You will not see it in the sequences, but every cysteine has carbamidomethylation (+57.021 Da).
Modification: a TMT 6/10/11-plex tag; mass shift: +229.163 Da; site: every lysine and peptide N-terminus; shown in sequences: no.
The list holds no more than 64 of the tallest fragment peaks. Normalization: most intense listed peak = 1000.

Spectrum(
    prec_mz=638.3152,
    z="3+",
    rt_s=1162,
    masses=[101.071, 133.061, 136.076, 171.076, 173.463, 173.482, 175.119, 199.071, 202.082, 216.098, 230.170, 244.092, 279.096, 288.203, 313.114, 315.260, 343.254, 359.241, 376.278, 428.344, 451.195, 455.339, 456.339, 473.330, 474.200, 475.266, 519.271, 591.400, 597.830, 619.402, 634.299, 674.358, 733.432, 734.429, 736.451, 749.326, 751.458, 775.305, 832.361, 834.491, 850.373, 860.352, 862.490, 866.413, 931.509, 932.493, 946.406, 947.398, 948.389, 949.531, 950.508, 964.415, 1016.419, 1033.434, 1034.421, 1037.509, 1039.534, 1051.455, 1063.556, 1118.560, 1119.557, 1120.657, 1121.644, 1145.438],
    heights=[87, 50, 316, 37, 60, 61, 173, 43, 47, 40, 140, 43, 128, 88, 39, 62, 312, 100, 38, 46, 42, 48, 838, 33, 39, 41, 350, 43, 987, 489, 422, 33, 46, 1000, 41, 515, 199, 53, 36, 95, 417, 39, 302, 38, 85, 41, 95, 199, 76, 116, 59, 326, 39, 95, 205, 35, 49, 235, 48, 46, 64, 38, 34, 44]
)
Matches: {"IIYDQSNTDDCALR": "99%"}
PTMs: only the fixed ones
Chemical formula: C77[13C]4H130N21[15N]O29S
Theoretical neutral mass: 1911.9199 Da
Explained intensity: 74%
Bond coverage: 13 of 13
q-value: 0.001
Source protein: Uncharacterized protein (CHLRE_17g712900v5, A8JDF0)
Protein's organism: Chlamydomonas reinhardtii
Precursor neutral mass: 1911.924 Da
Labelled peaks: Imm-Q at 101.071; Imm-Y at 136.076; y1 at 175.119; internal-SN at 202.082; internal-QS at 216.098; cleaved tag at 230.170; internal-DQ at 244.092; internal-YD at 279.096; y2 at 288.203; a1 at 315.260; b1 at 343.254; y3 at 359.241; a2 at 428.344; b2 at 456.339; y8-NH3^2 at 474.200; y4 at 519.271; b3 at 619.402; y5 at 634.299; b4 at 734.429; y6 at 749.326; y7-H2O at 832.361; a5 at 834.491; y7 at 850.373; b5 at 862.490; b6-H2O at 931.509; b6-NH3 at 932.493; y8-H2O at 946.406; y8-NH3 at 947.398; y8 at 964.415; y9-H2O at 1033.434; y9-NH3 at 1034.421; y9 at 1051.455; b7 at 1063.556

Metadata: Sample origin: Chlamydomonas reinhardtii. Conditions of this sample: material: extracellular vesicles from culture medium. The protease used was trypsin. Mass spectrometer: Orbitrap Fusion. Fragmentation method: HCD.